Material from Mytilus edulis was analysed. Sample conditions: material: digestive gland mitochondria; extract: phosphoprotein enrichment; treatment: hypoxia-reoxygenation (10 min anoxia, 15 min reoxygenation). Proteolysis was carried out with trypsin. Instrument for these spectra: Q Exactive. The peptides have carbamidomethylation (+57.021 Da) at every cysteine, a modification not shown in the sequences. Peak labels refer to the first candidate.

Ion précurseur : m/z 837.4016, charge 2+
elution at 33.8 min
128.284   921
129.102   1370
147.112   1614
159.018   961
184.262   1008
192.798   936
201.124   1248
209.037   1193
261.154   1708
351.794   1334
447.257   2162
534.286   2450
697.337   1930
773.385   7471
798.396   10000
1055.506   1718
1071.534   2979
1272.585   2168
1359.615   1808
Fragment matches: 147.112 -> y1, 261.154 -> y2, 447.257 -> y4, 534.286 -> y5, 798.396 -> y7, 1071.534 -> y10, 1272.585 -> y12, 1359.615 -> y13, 201.124 -> b2, 129.102 -> y1-H2O
Top hit: ISNSSNSSVTYSSVNK
Probability: 99%
Mods: none; Molecular formula: C68H112N20O29; Theoretical neutral mass: 1672.7904 Da; Precursor mass error: -1.1 ppm; Source protein: Uncharacterized protein (MEDL_67375, A0A8S3VPT3); Protein's organism: Mytilus edulis